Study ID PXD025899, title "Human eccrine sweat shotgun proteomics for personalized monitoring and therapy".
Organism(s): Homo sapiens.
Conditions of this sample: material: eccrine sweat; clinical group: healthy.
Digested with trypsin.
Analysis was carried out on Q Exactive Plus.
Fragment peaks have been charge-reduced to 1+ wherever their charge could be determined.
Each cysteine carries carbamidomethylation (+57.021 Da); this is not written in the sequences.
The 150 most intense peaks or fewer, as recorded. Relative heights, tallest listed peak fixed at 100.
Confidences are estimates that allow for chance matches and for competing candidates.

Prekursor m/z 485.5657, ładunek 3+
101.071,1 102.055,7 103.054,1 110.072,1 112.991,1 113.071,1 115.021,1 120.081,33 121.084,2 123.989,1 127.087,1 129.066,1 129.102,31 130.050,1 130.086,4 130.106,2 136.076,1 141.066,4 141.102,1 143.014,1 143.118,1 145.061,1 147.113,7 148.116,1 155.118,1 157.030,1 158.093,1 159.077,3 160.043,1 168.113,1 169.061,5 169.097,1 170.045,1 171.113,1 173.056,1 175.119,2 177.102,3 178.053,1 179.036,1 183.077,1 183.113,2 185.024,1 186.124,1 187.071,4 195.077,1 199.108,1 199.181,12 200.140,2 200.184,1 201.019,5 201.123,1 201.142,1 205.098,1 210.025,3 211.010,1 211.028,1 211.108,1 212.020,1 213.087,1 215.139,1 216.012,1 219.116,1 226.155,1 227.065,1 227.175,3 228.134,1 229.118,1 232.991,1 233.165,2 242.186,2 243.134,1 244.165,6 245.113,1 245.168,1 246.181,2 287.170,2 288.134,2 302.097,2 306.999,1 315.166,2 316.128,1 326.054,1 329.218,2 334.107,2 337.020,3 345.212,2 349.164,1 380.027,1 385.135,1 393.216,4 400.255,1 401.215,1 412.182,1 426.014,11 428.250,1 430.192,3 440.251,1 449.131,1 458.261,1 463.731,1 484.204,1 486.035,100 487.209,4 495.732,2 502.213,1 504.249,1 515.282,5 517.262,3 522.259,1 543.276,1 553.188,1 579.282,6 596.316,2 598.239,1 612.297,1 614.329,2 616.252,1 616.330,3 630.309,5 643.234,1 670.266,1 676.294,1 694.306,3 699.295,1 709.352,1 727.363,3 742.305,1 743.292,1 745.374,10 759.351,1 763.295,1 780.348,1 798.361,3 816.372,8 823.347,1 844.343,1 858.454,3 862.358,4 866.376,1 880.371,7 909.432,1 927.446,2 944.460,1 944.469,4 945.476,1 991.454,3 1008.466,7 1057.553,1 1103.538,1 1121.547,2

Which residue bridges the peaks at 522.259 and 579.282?
For a gap of 57.023, the match is glycine (G), with residue mass 57.021.

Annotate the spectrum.
imm. F (120.081), y1-H2O (129.102), y8-CH4SO (816.372), y8 (880.371), y9 (1008.466), y1 (147.113), a1 (102.055), y5 (579.282), y5-CH4SO (515.282), y6-CH4SO (630.309), b2-H2O (169.061), b2 (187.071), y8-H2O (862.358), y3 (393.216), y1-NH3 (130.086), y9-CH4SO (944.469), y6 (694.306), a2 (159.077), b8-NH3 2+ (430.192), imm. F M+1 (121.084), int(KGE) (315.166), y2 (246.181), y3-CH4SO (329.218), y1-H2O M+1 (130.106), y10 (1121.547), int(GED) (302.097), b6-H2O (614.329), int(GEM(ox)) (334.107), y9-H2O 2+ (495.732), y4 (522.259), int(DGEM(ox)) (449.131), y4-CH4SO (458.261), b3-H2O (316.128), y7-CH4SO (759.351), int(LKGE) (428.250), y7 2+ (412.182), y4-H2O (504.249), y1 M+1 (148.116), y7 (823.347), y6-H2O (676.294), y10-CH4SO (1057.553), y9-CH4SO M+1 (945.476), y10-H2O (1103.538)

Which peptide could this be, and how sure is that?
#1 EGFLKGEDGEM(ox)VK (99%)

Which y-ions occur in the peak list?
y1, y2, y3, y4, y5, y6, y7, y8, y9 and y10.